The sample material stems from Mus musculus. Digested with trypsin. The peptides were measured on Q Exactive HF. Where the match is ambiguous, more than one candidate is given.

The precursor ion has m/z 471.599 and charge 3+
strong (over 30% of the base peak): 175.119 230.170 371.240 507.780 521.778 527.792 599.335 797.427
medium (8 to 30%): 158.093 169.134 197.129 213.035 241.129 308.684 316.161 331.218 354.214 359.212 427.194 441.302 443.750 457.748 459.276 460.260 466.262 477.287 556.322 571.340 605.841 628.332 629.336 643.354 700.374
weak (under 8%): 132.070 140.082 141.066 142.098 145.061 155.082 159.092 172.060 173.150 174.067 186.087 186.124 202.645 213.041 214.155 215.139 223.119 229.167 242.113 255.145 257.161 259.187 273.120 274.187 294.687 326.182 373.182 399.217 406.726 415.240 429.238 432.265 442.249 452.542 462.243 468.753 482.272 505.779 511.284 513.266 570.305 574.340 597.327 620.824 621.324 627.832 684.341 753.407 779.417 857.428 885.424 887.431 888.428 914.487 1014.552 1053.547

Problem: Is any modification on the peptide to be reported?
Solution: Yes. What should be reported: a TMT 6/10/11-plex tag on the N-terminus.

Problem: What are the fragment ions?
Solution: 175.12 y(1)+; 274.19 y(2)+; 371.24 y(3)+; 186.12 y(3)++; 556.32 y(5)+; 643.35 y(6)+; 700.37 y(7)+; 797.43 y(8)+; 399.22 y(8)++; 527.79 y(10)++; 359.21 b(1)+; 460.26 b(2)+; 308.68 b(3)++; 429.24 b(6)++; 914.49 b(7)+; 457.75 b(7)++; 521.78 b(8)++; 570.31 b(9)++; 158.09 y(1)-NH3+; 257.16 y(2)-NH3+; 354.21 y(3)-NH3+; 482.27 y(4)-NH3+; 779.42 y(8)-H2O+; 468.75 y(9)-NH3++; 442.25 b(2)-H2O+; 599.34 b(3)-NH3+; 753.41 b(5)-NH3+; 513.27 b(8)-NH3++; 331.22 a(1)+; 432.27 a(2)+; 145.06 int(GS); 155.08 int(PG); 169.13 int(PV-CO); 186.09 int(GQ); 197.13 int(PV); 242.11 int(PGS); 273.12 int(SGQ); 427.19 int(PGSGQ); 230.17 whole tag

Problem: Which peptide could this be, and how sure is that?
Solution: [TMT6plex]-ETRPGSGQPVR, firm, 99%

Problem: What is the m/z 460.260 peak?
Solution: The ion at m/z 460.260 is b(2)+, corresponding to the first 2 residues (ET), charge 1+.

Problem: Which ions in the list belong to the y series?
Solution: y1, y2, y3, y5, y6, y7, y8 and y10.

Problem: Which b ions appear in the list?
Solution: b1, b2, b3, b6, b7, b8 and b9.